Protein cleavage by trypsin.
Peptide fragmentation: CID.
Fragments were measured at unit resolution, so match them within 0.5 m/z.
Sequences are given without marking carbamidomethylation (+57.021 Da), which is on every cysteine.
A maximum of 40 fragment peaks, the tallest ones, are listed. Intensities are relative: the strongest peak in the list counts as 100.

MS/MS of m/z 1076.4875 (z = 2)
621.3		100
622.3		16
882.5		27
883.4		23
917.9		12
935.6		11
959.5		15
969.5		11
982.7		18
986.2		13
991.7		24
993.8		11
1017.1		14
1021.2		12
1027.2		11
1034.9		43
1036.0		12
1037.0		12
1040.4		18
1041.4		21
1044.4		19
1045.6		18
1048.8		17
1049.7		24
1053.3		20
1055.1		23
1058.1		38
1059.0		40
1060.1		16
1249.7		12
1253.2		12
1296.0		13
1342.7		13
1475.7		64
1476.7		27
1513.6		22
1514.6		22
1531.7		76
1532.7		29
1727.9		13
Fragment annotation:
  621.3 y5
  1044.4 y8
  1475.7 y12
  917.9 y15^2
  1531.7 b13
  1727.9 b15
  1513.6 b13-18
  1514.6 b13-17
  622.3 y5 13C
  1476.7 y12 13C
  1532.7 b13 13C
Best hit: ESTQCAPNGYYFIPVYDK (confidence 90%)
Modified residues: only the fixed ones | Chemical formula: C98H138N22O31S | Explained intensity: 42% | Bonds covered: 5 of 17 | Precursor neutral mass: 2150.960 Da